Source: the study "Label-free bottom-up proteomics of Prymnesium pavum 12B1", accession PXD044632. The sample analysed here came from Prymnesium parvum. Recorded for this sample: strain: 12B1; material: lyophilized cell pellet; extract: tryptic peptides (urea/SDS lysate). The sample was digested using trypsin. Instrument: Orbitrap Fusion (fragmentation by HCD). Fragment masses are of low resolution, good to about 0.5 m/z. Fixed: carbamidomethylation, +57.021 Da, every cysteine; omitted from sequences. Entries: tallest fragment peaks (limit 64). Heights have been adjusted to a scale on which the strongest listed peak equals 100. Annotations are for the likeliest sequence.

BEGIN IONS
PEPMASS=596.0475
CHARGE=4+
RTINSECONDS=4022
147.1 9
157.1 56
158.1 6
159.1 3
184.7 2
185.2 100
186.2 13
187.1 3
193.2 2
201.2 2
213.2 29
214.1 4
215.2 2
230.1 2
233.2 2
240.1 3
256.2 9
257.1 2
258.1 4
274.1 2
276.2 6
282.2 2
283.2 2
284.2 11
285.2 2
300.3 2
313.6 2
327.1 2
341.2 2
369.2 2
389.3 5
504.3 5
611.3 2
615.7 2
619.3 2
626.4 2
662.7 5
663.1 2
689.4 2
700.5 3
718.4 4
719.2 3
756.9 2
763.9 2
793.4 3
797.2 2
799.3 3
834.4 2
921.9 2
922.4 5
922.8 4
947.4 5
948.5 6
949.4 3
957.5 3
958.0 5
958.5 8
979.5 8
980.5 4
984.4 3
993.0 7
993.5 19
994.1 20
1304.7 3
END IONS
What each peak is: a2+ 185.2, b2+ 213.2, b3+ 284.2, y1+ 147.1, a3+ 256.2, a10+ 979.5, y18++ 993.0, y2+ 276.2, y4+ 504.3, y3+ 389.3, y8+ 947.4, y2-H2O+ 258.1, y6+ 718.4, b13-NH3+ 1304.7, y17++ 957.5, b7+ 626.4, y16++ 921.9, y5+ 619.3
Hits:
1. VIAIAASDEHADKINDVDDIEK | almost certain
Chemical formula: C101H165N27O39; Backbone bonds with an ion: 13 of 21; From protein: inorganic diphosphatase (AB1Y20_007923, A0AB34IS95); Residues: 187-208; Observed mass: 2380.161 Da; Stretches of unproven order: V1-I2, D8-I14, N15-D16